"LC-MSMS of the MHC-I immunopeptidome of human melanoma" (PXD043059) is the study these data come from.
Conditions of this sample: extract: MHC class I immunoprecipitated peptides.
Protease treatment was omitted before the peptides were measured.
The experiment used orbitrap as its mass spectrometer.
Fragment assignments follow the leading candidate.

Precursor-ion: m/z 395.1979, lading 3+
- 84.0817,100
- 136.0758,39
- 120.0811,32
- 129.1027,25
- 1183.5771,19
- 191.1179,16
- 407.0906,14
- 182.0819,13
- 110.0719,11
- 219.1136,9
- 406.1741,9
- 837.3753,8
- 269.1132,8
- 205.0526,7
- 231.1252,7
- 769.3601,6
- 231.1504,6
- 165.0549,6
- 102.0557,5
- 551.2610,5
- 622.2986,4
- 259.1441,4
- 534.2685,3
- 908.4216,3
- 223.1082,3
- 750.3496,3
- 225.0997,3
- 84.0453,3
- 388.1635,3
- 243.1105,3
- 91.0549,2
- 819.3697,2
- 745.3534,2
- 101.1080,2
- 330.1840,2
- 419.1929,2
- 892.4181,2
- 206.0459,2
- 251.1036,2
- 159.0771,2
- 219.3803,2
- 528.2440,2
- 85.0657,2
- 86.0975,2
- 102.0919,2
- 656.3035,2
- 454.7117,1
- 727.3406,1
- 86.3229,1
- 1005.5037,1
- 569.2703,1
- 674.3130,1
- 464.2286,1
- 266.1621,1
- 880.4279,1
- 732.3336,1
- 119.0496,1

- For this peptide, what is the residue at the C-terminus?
  Tyrosine (Y)

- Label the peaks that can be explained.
  182.0819 -> y1 | 269.1132 -> y2 | 406.1741 -> y3 | 534.2685 -> y4 | 750.3496 -> y6 | 837.3753 -> y7 | 419.1929 -> y7++ | 908.4216 -> y8 | 454.7117 -> y8++ | 528.2440 -> y9++ | 251.1036 -> y2-H2O | 388.1635 -> y3-H2O | 732.3336 -> y6-H2O | 819.3697 -> y7-H2O | 259.1441 -> b2-NH3 | 330.1840 -> b3-NH3 | 101.1080 -> a1 | 1183.5771 -> parent | 84.0453 -> immonium E-H2O | 84.0817 -> immonium K-NH3 | 102.0557 -> immonium E | 110.0719 -> immonium H | 120.0811 -> immonium F | 136.0758 -> immonium Y

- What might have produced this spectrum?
  KFASSEKHSY [0.99]

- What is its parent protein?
  Cysteine--tRNA ligase, cytoplasmic (CARS1, P49589), residues 274 to 283.